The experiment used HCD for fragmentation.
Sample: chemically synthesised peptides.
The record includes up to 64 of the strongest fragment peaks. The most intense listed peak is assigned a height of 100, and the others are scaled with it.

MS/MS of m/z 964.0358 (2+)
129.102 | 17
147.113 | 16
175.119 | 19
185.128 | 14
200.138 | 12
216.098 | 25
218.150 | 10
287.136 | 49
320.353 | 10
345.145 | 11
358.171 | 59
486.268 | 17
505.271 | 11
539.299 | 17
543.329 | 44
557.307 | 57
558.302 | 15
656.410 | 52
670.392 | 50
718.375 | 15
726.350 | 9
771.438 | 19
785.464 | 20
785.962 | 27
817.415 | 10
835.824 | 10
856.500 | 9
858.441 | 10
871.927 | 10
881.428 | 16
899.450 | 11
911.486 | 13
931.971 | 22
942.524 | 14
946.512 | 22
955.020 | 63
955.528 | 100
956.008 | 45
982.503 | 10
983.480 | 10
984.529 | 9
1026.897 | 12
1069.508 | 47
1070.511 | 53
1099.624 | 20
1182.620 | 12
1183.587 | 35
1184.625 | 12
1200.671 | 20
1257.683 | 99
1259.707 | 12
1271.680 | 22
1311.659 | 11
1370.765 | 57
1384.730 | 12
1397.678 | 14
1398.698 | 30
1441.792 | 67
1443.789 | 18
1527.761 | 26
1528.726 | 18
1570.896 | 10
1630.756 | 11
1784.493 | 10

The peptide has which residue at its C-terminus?
Arginine, i.e. R.

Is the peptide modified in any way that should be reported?
No modifications to list.

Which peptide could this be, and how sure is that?
TNAAKALGTTNIDLPASLR
Probability correct: 99%
Other candidates: nothing close

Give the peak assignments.
955.528 precursor-NH3++, 1257.683 y12, 1441.792 y14, 955.020 precursor-H2O++, 358.171 b4, 557.307 b6, 1370.765 y13, 656.410 y6, 670.392 b7, 287.136 b3, 543.329 y5, 785.962 y15++ isotope, 216.098 b2, 1271.680 b13, 1200.671 y11, 785.464 y15++, 1099.624 y10, 771.438 y7, 175.119 y1, 486.268 b5, 539.299 b6-H2O, 185.128 internal-AL, 911.486 b10-H2O, 1384.730 b14, 200.138 internal-AK, 856.500 y17++

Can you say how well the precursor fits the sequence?
Taking 964.0340 as the calculated m/z, the error equals +1.9 ppm.

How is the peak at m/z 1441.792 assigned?
mz=1441.792; ion=y14; description=the last 14 residues (ALGTTNIDLPASLR), charge 1+